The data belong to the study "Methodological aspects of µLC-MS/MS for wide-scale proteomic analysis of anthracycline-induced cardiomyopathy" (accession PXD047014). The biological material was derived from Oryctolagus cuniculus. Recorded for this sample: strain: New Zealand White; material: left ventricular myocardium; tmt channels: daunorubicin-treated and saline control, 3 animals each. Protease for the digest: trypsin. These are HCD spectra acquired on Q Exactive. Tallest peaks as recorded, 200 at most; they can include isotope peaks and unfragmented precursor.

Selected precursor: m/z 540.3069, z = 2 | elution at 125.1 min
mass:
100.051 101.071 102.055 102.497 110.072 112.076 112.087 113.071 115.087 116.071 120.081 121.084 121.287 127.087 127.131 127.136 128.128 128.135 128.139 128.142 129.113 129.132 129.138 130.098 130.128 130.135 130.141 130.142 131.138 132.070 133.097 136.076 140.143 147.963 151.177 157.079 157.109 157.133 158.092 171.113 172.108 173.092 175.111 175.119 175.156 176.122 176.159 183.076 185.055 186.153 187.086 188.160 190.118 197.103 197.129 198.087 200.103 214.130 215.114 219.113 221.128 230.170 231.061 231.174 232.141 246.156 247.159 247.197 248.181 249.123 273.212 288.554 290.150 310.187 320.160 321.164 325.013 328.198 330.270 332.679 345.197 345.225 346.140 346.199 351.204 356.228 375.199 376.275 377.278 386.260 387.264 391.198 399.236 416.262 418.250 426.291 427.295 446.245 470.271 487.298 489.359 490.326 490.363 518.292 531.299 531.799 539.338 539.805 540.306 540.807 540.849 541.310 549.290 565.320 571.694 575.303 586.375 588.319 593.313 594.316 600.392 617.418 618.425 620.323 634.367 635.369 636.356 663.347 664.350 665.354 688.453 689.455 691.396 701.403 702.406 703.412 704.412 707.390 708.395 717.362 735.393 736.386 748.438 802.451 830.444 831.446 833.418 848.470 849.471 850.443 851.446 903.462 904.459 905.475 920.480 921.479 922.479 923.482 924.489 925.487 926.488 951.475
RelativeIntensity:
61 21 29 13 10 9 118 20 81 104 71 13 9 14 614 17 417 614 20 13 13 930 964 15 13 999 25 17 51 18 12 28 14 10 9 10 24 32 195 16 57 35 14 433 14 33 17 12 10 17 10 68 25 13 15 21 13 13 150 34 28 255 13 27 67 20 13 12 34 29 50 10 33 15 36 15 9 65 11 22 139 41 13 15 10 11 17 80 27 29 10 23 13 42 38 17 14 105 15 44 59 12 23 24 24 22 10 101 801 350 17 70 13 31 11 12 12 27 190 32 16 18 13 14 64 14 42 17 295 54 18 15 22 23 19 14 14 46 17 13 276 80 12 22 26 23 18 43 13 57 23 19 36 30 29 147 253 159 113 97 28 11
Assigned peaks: 175.119 y_1, 232.141 y_2, 345.225 y_3, 416.262 y_4, 487.298 y_5, 634.367 y_6, 345.197 b_1, 446.245 b_2, 593.313 b_3, 664.350 b_4, 735.393 b_5, 848.470 b_6, 157.109 y_1-H2O, 158.092 y_1-NH3, 214.130 y_2-H2O, 215.114 y_2-NH3, 328.198 y_3-NH3, 399.236 y_4-NH3, 470.271 y_5-NH3, 575.303 b_3-H2O, 418.250 a_2, 565.320 a_3, 636.356 a_4, 707.390 a_5, 531.299 p-H2O²⁺, 540.306 p²⁺, 171.113 int LG, 219.113 int FA, 221.128 int TF-CO, 249.123 int TF, 290.150 int FAA, 320.160 int TFA, 391.198 int TFAA, 112.087 imm(R-NH3), 120.081 imm(F), 129.113 imm(R), 230.170 whole tag, 127.131 reporter, 127.136 reporter, 128.128 reporter, 128.135 reporter, 128.139 reporter, 128.142 reporter, 129.132 reporter, 129.138 reporter, 130.128 reporter, 130.135 reporter, 130.141 reporter, 130.142 reporter, 131.138 reporter, 121.084 imm(F) iso1, 176.122 y_1 iso1, 231.174 whole tag iso1, 321.164 int TFA iso1, 346.199 b_1 iso1, 531.799 p-H2O²⁺ iso1, 540.807 p²⁺ iso1, 541.310 p²⁺ iso2, 594.316 b_3 iso1, 635.369 y_6 iso1, 665.354 b_4 iso1, 708.395 a_5 iso1, 849.471 b_6 iso1
Top hit: (tmt)-DTFAALGR
Posterior probability: 99%
PTMs: a TMT 6/10/11-plex tag on the N-terminus | Calculated mass: 1078.5974 Da | Matched intensity: 75% | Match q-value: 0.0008 | Precursor neutral mass: 1078.599 Da | Stretches of unproven order: none